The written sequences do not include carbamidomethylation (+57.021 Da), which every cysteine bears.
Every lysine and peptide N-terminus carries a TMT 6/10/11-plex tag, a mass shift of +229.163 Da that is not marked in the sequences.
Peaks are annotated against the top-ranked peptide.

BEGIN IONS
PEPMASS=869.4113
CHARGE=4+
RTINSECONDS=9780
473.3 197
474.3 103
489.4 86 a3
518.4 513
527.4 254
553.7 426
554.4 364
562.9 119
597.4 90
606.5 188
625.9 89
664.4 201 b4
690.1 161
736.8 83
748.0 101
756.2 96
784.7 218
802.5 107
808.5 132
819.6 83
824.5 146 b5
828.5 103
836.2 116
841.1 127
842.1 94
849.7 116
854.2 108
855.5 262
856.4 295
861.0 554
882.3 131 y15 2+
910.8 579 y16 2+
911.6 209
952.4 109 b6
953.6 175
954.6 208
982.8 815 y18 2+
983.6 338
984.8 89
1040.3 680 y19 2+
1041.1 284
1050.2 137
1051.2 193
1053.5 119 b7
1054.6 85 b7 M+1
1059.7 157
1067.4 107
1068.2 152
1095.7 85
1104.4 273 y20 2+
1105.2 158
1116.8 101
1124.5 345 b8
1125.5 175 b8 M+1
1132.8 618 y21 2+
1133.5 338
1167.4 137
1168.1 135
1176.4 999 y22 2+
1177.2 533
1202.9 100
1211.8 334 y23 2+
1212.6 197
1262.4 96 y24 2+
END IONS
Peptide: EGTFCQTASGQDGSGPFLADFNGFSHLELR
ID confidence: 0.90
Monoisotopic mass: 3473.6149 Da
Precursor error: +0.3 ppm
Share of listed intensity explained: 39%
Backbone bonds with an ion: 11 of 29
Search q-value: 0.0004
Organism: Homo sapiens

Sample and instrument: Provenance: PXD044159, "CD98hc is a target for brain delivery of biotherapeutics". Sample origin: Homo sapiens. The protease used was trypsin. Acquisition details: instrument Orbitrap Fusion, fragmentation CID. Fragments were measured at unit resolution, so match them within 0.5 m/z.